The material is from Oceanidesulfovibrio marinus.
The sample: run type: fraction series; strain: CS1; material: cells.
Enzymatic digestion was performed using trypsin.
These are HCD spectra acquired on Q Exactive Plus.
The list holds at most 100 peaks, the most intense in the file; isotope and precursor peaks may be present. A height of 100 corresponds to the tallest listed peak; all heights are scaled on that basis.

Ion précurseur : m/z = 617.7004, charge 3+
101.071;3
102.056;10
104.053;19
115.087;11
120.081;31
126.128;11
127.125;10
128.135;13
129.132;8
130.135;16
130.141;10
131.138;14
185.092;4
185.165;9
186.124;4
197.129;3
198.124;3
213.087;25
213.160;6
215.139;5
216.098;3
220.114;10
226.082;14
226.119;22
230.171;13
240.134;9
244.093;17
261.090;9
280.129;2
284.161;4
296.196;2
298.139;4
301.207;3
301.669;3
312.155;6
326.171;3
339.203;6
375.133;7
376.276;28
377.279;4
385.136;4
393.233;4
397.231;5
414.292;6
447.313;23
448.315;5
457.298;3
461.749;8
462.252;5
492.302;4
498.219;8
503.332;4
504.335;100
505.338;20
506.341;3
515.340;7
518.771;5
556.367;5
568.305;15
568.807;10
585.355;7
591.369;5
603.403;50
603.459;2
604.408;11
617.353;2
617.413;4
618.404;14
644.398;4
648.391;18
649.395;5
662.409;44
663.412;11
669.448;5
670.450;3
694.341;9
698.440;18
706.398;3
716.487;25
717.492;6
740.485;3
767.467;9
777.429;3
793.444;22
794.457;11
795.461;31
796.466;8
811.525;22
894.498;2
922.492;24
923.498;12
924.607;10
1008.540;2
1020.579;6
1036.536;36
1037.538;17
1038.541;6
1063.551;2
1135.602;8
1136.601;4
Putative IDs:
1. (+229.16)-ALTFMENVLVGAK(+229.16)	almost certain, 99%
Elemental formula: C79[13C]8H145N17[15N]2O22S; Theoretical neutral mass: 1850.0741 Da; Backbone bonds with an ion: 12 of 12
Assignments:
- 102.056: immonium E
- 104.053: immonium M
- 120.081: immonium F
- 126.128: reporter
- 127.125: reporter
- 128.135: reporter
- 129.132: reporter
- 130.135: reporter
- 130.141: reporter
- 131.138: reporter
- 185.165: int(VL-CO)
- 197.129: int(LT-H2O)
- 213.160: int(VL)
- 215.139: int(LT)
- 216.098: int(EN-CO)
- 226.082: int(EN-H2O)
- 230.171: whole tag
- 244.093: int(EN)
- 261.090: int(ME)
- 301.207: b1+
- 375.133: int(MEN)
- 376.276: y1+
- 377.279: y1+ iso1
- 414.292: b2+
- 447.313: y2+
- 448.315: y2+ iso1
- 504.335: y3+
- 505.338: y3+ iso1
- 506.341: y3+ iso2
- 515.340: b3+
- 603.403: y4+
- 604.408: y4+ iso1
- 644.398: b4-H2O+
- 662.409: b4+
- 663.412: b4+ iso1
- 716.487: y5+
- 717.492: y5+ iso1
- 793.444: b5+
- 894.498: a6+
- 922.492: b6+
- 923.498: b6+ iso1
- 1008.540: a7+
- 1036.536: b7+
- 1037.538: b7+ iso1
- 1038.541: b7+ iso2
- 1135.602: b8+
- 1136.601: b8+ iso1